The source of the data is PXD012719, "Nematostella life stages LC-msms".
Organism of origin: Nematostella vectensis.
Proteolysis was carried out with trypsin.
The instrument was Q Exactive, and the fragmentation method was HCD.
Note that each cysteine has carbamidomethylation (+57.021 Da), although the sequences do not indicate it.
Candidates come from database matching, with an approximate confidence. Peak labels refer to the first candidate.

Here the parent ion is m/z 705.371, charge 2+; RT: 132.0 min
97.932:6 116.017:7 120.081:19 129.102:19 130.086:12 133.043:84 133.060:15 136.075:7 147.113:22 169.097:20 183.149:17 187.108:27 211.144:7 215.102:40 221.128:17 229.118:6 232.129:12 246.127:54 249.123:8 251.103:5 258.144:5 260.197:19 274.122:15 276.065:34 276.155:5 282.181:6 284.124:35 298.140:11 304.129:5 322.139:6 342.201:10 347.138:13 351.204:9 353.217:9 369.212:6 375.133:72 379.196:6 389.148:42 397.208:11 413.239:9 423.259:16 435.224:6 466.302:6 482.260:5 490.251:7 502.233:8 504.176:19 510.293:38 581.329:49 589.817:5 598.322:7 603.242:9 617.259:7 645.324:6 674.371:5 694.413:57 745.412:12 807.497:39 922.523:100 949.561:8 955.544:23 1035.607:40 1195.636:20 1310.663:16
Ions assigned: 147.113 = y1 +K, 260.197 = y2 +L, 423.259 = y3 +Y, 510.293 = y4 +S, 581.329 = y5 +A, 694.413 = y6 +L, 807.497 = y7 +I, 922.523 = y8 +D, 1035.607 = y9 +L, 1195.636 = y10 +C, 598.322 = y10 2+, 1310.663 = y11 +D, 215.102 = b2 +VD, 375.133 = b3 +C, 603.242 = b5 +LD, 129.102 = y1-H2O, 130.086 = y1-NH3, 187.108 = a2, 347.138 = a3, 229.118 = internal-LD, 246.127 = internal-CL-CO, 251.103 = internal-SY, 274.122 = internal-CL, 276.065 = internal-DC, 304.129 = internal-ASY-H2O, 322.139 = internal-ASY, 342.201 = internal-LDI, 389.148 = internal-DCL, 413.239 = internal-DILA, 435.224 = internal-LASY, 502.233 = internal-CLDI, 504.176 = internal-DCLD, 133.043 = immonium C(cam), 136.075 = immonium Y
Potential peptides:
#1 VDCLDILASYLK [confident]
Modified residues: only the fixed ones; Molecular formula: C63H104N14O20S; Calculated mass: 1408.7272 Da; Share of listed intensity explained: 75%; Cleavages seen: 11 of 11; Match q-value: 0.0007; Protein match: Death domain-containing protein (NEMVEDRAFT_v1g237924, A7RFT1); Position in protein: 589-600; Measured neutral mass: 1408.727 Da; Order taken from the database: none